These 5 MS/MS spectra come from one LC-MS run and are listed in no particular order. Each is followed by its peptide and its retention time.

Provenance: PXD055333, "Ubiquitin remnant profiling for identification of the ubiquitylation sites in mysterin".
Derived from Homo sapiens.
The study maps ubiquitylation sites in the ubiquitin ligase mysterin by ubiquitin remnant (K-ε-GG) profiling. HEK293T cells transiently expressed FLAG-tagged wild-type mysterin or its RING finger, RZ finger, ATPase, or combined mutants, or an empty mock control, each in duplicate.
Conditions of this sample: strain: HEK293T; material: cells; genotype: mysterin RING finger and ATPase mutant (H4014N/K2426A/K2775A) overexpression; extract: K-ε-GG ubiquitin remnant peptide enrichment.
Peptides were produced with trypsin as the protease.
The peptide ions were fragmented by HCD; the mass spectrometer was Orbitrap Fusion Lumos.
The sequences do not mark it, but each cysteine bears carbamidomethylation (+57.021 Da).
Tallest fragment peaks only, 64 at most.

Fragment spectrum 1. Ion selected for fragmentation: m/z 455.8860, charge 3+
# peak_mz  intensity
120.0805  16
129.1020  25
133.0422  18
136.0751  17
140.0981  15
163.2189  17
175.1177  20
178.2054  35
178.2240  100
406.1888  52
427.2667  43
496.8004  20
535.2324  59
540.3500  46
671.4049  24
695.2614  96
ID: K[GG]ALLMCEACR (0.99)
Peak assignments: [(175.12, "y1"), (406.19, "y3"), (535.23, "y4"), (695.26, "y5"), (427.27, "b3"), (540.35, "b4"), (133.04, "imm. C(cam)")]
Elution time: 45.6 minutes

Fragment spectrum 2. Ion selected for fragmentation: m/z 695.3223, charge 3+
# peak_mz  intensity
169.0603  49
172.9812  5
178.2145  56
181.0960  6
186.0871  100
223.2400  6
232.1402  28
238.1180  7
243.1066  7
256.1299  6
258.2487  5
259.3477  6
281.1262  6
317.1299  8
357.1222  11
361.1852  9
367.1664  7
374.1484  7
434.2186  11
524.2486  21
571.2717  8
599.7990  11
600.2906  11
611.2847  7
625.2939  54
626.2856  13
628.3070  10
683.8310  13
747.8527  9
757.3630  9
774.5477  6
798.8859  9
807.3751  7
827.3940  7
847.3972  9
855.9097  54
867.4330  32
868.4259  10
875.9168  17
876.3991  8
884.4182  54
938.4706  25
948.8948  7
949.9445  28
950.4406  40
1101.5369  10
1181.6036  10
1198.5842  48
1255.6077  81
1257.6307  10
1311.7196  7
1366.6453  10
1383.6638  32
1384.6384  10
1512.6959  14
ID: GQMGPTEQGPYAK[GG]TYEGR (0.99)
Peak assignments: [(232.14, "y2"), (361.19, "y3"), (181.10, "y3^2"), (524.25, "y4"), (625.29, "y5"), (867.43, "y6"), (434.22, "y6^2"), (938.47, "y7"), (1101.54, "y8"), (1198.58, "y9"), (599.80, "y9^2"), (1255.61, "y10"), (628.31, "y10^2"), (1383.66, "y11"), (1512.70, "y12"), (807.38, "y13^2"), (855.91, "y14^2"), (884.42, "y15^2"), (949.94, "y16^2"), (186.09, "b2"), (317.13, "b3"), (374.15, "b4"), (1366.65, "y11-NH3"), (683.83, "y11-NH3^2"), (747.85, "y12-H2O^2"), (847.40, "y14-NH3^2"), (875.92, "y15-NH3^2"), (169.06, "b2-NH3"), (357.12, "b4-NH3"), (238.12, "int(GPT-H2O)"), (256.13, "int(GPT)"), (950.44, "y16^2 isotope")]
Elution time: 49.3 minutes

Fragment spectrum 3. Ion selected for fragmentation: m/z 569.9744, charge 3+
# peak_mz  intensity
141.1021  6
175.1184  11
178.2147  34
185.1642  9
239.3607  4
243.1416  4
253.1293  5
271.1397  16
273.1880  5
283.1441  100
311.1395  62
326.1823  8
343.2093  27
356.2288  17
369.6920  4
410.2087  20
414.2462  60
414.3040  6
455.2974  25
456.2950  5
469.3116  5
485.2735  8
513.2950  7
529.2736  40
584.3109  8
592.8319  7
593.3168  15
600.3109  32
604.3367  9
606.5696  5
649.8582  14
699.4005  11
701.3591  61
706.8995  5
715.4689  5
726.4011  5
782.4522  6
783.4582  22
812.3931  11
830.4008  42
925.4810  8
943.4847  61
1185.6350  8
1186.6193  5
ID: YFVLK[GG]LETADAPAR (0.99)
Peak assignments: [(175.12, "y1"), (343.21, "y3"), (414.25, "y4"), (529.27, "y5"), (600.31, "y6"), (701.36, "y7"), (830.40, "y8"), (943.48, "y9"), (593.32, "y10^2"), (649.86, "y11^2"), (311.14, "b2"), (410.21, "b3"), (326.18, "y3-NH3"), (812.39, "y8-H2O"), (925.48, "y9-H2O"), (584.31, "y10-H2O^2"), (283.14, "a2"), (356.23, "int(LK[GG])"), (455.30, "int(VLK[GG])"), (469.31, "int(LK[GG]L)"), (485.27, "int(K[GG]LE)")]
Elution time: 68.7 minutes

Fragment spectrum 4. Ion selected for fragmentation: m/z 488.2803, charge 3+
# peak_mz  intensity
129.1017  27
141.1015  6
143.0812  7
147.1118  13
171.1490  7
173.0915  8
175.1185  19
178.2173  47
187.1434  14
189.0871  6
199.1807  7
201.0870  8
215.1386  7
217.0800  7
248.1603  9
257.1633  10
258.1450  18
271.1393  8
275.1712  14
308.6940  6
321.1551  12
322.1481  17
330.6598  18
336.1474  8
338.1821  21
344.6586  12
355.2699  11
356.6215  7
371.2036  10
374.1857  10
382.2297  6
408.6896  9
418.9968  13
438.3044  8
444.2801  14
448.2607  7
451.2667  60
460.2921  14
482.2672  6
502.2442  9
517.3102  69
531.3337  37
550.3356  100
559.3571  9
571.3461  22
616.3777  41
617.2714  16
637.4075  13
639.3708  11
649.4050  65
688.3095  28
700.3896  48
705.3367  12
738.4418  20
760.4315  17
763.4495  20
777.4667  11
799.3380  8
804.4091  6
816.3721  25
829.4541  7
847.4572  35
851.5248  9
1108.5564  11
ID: KLITDEFVK[GG]QK (0.99)
Peak assignments: [(147.11, "y1"), (275.17, "y2"), (517.31, "y3"), (616.38, "y4"), (308.69, "y4^2"), (763.45, "y5"), (382.23, "y5^2"), (1108.56, "y8"), (355.27, "b3"), (571.35, "b5"), (700.39, "b6"), (847.46, "b7"), (129.10, "y1-H2O"), (257.16, "y2-H2O"), (258.15, "y2-NH3"), (438.30, "b4-H2O"), (829.45, "b7-H2O")]
Elution time: 49.3 minutes

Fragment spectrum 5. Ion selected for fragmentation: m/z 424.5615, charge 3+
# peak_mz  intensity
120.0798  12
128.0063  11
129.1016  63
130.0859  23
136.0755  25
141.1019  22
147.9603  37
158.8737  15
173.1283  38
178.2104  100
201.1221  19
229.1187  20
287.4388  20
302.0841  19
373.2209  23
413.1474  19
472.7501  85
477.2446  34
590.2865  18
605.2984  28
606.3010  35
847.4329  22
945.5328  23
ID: LDVPK[GG]QSSQR (0.99)
Peak assignments: [(477.24, "y4"), (605.30, "y5"), (847.43, "y6"), (472.75, "y7^2"), (229.12, "b2"), (201.12, "a2")]
Elution time: 38.0 minutes